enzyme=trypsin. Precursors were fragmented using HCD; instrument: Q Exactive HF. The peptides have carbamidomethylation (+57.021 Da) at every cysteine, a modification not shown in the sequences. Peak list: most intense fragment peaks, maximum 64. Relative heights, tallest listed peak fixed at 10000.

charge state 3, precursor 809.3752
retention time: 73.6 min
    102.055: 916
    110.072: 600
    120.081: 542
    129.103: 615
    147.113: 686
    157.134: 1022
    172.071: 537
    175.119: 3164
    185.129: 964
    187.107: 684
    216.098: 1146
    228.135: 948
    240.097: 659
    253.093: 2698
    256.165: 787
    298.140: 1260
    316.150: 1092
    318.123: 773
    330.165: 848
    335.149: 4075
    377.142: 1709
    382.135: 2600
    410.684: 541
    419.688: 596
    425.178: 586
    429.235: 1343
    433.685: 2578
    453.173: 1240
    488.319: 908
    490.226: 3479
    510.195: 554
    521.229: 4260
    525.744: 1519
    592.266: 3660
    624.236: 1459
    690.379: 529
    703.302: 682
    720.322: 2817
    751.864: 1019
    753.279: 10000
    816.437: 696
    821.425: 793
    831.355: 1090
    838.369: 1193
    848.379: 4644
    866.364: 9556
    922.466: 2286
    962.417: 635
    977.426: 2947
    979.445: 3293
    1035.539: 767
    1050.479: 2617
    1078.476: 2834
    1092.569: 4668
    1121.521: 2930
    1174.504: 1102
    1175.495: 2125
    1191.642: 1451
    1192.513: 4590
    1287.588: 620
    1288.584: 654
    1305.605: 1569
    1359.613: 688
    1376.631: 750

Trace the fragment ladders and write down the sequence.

Precursor at m/z 809.3752 and 3+, hence neutral mass 2425.104 Da.

Reading the y ions from the C-terminus, with water plus a proton (19.018) as the start:
y1 175.119: +156.101 = R
y2 335.149: +160.030 = C(+57.02)
y3 521.229: +186.080 = W
y4 592.266: +71.037 = A
y5 720.322: +128.056 = Q
y6 848.379: +128.057 = Q
y7 977.426: +129.047 = E
y8 1078.476: +101.050 = T
y9 1192.513: +114.037 = N
y10 1305.605: +113.092 = L/I
y11 1376.631: +71.026 = A
MH+ exceeds the last y ion by 1049.48, corresponding to residues not identified by this step

b ladder, starting at 1.007 for a proton, read from the N-terminus:
b2 253.093: +252.086 = a gap consistent with D + H
b3 382.135: +129.042 = E
b4 453.173: +71.038 = A
b5 510.195: +57.022 = G
b6 624.236: +114.041 = N
b7 753.279: +129.043 = E
b8 866.364: +113.085 = L/I
b9 979.445: +113.081 = L/I
b10 1050.479: +71.034 = A
b11 1121.521: +71.042 = A

The steps fix <252.086>EAGNELLAALNTEQQAWCR, where a mass stands for residues that they leave open. Any L could be I.

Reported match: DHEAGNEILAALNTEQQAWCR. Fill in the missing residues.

DH weighs 252.086, for the gap of 252.086.
The peptide's calculated mass is 2425.108 Da.

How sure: 0.99
Matched peaks: 102.055 -> imm E, 110.072 -> imm H, 157.134 -> internal LA-CO, 172.071 -> internal GN, 175.119 -> y1, 185.129 -> internal LA, 216.098 -> internal NT, 228.135 -> internal LN, 253.093 -> b2, 256.165 -> internal LAA, 318.123 -> y2-NH3, 335.149 -> y2, 377.142 -> b7++, 382.135 -> b3, 425.178 -> a4, 433.685 -> b8++, 453.173 -> b4, 490.226 -> b9++, 510.195 -> b5, 521.229 -> y3, 525.744 -> b10++, 592.266 -> y4, 624.236 -> b6, 703.302 -> y5-NH3, 720.322 -> y5, 753.279 -> b7, 831.355 -> y6-NH3, 838.369 -> a8, 848.379 -> y6, 866.364 -> b8, 962.417 -> b9-NH3, 977.426 -> y7, 979.445 -> b9, 1050.479 -> b10, 1078.476 -> y8, 1121.521 -> b11, 1174.504 -> y9-H2O, 1175.495 -> y9-NH3, 1192.513 -> y9, 1287.588 -> y10-H2O, 1288.584 -> y10-NH3, 1305.605 -> y10, 1359.613 -> y11-NH3, 1376.631 -> y11